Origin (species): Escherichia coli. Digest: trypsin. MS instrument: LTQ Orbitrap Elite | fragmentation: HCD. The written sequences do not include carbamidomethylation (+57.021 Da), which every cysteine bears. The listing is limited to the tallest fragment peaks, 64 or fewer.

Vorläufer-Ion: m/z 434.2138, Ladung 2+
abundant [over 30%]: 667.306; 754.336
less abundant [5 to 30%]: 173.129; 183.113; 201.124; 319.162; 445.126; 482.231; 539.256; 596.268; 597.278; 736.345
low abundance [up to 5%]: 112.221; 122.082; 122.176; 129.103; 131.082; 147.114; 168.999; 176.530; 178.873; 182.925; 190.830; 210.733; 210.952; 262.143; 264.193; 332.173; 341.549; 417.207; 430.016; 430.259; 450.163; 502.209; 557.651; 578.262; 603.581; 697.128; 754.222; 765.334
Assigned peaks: y1 +K (147.114), y2 +D (262.143), y3 +G (319.162), y4 +Y (482.231), y5 +G (539.256), y6 +G (596.268), y7 +A (667.306), y8 +S (754.336), b2 +IS (201.124), y1-H2O (129.103), y6-H2O (578.262), y8-H2O (736.345), b2-H2O (183.113), a2 (173.129), y6 13C (597.278)
Sequences that fit:
#1 ISAGGYGDK (confidence 99%)
Formula: C37H58N10O14 | Monoisotopic mass: 866.4134 Da | Error: -0.4 ppm | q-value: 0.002 | Taxon: Escherichia coli